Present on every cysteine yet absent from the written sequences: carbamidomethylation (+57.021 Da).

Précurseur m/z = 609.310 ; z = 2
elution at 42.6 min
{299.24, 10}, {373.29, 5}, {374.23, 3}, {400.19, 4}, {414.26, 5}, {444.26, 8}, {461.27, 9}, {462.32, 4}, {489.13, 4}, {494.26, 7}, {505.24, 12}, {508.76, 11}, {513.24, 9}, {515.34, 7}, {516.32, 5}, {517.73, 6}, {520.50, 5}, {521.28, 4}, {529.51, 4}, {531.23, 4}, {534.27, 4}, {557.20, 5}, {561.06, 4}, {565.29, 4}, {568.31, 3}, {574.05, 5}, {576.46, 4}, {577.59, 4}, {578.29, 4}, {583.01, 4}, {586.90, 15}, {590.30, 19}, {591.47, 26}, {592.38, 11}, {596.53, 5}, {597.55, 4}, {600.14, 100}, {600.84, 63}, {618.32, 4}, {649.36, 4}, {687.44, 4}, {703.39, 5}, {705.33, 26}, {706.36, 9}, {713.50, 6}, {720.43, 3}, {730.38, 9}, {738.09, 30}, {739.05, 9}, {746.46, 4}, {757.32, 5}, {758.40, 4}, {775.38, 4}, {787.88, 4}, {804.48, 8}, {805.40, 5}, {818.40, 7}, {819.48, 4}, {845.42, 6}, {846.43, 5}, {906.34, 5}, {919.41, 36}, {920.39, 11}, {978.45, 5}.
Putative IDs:
#1 VGEQVSLSENR (confidence 99%)
Molecular formula: C49H84N16O20
Cleavages seen: 4 of 10
Precursor neutral mass: 1216.605 Da
Order not fixed by the main ion series: V1-Q4, S8-R11
Assignments: [(400.19, "y3-H2O"), (414.26, "b4"), (505.24, "y4"), (513.24, "b5"), (600.14, "p-H2O^2+"), (618.32, "y5"), (705.33, "y6"), (706.36, "y6 13C"), (713.50, "b7"), (804.48, "y7"), (805.40, "y7 13C")]

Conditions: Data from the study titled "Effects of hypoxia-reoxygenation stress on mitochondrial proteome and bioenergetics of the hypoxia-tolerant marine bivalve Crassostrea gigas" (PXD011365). The sample was prepared from Magallana gigas. Cleaved with trypsin. Fragmented by CID. Fragment masses are of low resolution, good to about 0.5 m/z.